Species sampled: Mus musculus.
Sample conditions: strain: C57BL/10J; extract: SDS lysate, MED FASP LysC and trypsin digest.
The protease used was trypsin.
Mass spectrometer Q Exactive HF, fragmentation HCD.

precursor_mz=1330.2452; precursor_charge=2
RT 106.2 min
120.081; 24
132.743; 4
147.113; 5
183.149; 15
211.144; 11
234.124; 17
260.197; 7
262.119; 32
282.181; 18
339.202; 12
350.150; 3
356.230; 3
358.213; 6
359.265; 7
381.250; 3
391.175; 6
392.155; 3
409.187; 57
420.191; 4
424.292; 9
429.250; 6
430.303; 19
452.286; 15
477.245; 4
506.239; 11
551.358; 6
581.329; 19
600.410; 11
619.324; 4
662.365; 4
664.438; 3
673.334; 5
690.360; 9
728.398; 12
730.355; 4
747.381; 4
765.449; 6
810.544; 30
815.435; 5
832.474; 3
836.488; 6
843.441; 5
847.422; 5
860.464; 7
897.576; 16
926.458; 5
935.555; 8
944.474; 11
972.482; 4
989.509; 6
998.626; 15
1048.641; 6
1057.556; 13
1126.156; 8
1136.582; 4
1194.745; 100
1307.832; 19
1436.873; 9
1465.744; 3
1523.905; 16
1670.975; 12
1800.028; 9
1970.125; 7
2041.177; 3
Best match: NFFPIAGLEFSELPVTSPLGIAVIK, 99%
Calculated mass: 2658.4673 Da; Error: +3.2 ppm; Bond coverage: 20 of 24; Protein: DmX-like protein 2 (Dmxl2, Q8BPN8); Protein positions: 2520-2544; Protein's organism: Mus musculus; Neutral mass: 2658.476 Da
Peaks accounted for: 147.113 [y1+], 260.197 [y2+], 359.265 [y3+], 430.303 [y4+], 600.410 [y6+], 810.544 [y8+], 897.576 [y9+], 998.626 [y10+], 1194.745 [y12+], 1307.832 [y13+], 1436.873 [y14+], 1523.905 [y15+], 1670.975 [y16+], 1800.028 [y17+], 1970.125 [y19+], 1126.156 [y22++], 262.119 [b2+], 409.187 [b3+], 506.239 [b4+], 619.324 [b5+], 690.360 [b6+], 747.381 [b7+], 860.464 [b8+], 989.509 [b9+], 1136.582 [b10+], 1465.744 [b13+], 391.175 [b3-H2O+], 673.334 [b6-NH3+], 730.355 [b7-NH3+], 843.441 [b8-NH3+], 972.482 [b9-NH3+], 234.124 [a2+], 662.365 [a6+], 832.474 [a8+], 183.149 [int(PI-CO)], 211.144 [int(PI)], 282.181 [int(PIA)], 339.202 [int(PIAG)], 358.213 [int(FPI)], 381.250 [int(PLGI)], 429.250 [int(FPIA)], 452.286 [int(PIAGL)], 551.358 [int(PLGIAV)], 581.329 [int(PIAGLE)], 120.081 [imm(F)]